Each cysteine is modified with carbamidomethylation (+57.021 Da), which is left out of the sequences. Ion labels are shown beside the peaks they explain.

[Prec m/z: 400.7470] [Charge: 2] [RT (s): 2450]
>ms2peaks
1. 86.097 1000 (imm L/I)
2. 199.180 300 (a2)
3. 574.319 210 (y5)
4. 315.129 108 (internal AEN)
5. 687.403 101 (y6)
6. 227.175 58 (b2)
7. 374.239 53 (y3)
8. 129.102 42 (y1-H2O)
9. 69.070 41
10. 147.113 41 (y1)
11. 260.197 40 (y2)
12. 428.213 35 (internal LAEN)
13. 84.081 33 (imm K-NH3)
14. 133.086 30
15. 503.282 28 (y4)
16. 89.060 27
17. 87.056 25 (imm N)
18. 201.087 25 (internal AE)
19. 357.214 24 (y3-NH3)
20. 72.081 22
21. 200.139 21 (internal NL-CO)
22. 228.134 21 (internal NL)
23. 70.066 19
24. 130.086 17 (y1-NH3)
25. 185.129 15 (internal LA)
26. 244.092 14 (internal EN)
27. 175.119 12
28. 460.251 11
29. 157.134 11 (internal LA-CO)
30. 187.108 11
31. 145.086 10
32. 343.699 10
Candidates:
#1 ILAENLK: 0.99
Molecular formula: C36H65N9O11; Mass error: -1.1 ppm; Share of listed intensity explained: 92%; Cleavages seen: 6 of 6; From protein: Large ribosomal subunit protein bL9 (rplI, D8DYP3); Location: 46-52; Organism: Segatella baroniae; Residues the ladder does not order: none

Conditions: The specimen is from Segatella baroniae B14. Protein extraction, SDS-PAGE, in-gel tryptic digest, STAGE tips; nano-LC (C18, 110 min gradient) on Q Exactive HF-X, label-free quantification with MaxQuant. Conditions of this sample: strain: B14; material: cells; medium: M2-B. Cleaved with trypsin. Peptide fragmentation: HCD.